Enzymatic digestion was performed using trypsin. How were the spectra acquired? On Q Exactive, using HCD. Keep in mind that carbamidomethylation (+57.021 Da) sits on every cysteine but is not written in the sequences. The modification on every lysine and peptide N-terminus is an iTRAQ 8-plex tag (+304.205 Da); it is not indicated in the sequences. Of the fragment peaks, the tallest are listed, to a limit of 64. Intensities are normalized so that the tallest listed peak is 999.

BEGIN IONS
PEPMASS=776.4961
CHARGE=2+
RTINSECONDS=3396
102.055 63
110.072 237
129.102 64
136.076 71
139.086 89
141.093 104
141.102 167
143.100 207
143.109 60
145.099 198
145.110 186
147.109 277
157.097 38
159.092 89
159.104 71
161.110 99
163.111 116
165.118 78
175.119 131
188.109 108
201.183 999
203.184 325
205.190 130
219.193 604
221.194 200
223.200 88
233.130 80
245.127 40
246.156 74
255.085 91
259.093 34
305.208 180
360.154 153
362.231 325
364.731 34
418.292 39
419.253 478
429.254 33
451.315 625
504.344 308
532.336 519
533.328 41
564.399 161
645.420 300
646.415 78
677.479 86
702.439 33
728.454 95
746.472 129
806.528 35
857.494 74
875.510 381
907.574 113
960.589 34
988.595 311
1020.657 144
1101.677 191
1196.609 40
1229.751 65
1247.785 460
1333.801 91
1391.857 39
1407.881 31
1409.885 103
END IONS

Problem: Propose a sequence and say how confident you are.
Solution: {"GGILTELLK": "99%"}

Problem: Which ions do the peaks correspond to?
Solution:
451.315,y_1
532.336,b_3
419.253,b_2
875.510,b_6
362.231,b_1
988.595,b_7
504.344,a_3
645.420,b_4
1101.677,b_8
564.399,y_2
1020.657,y_6
746.472,b_5
907.574,y_5
728.454,b_5-H2O
677.479,y_3
857.494,b_6-H2O
102.055,Imm-E
806.528,y_4

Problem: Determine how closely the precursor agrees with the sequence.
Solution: Calculated m/z: 776.5001; error: -5.2 ppm.

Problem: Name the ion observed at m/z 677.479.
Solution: Identity of m/z 677.479: y_3 - the last 3 residues (LLK), charge 1+.

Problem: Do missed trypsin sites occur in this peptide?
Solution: Zero.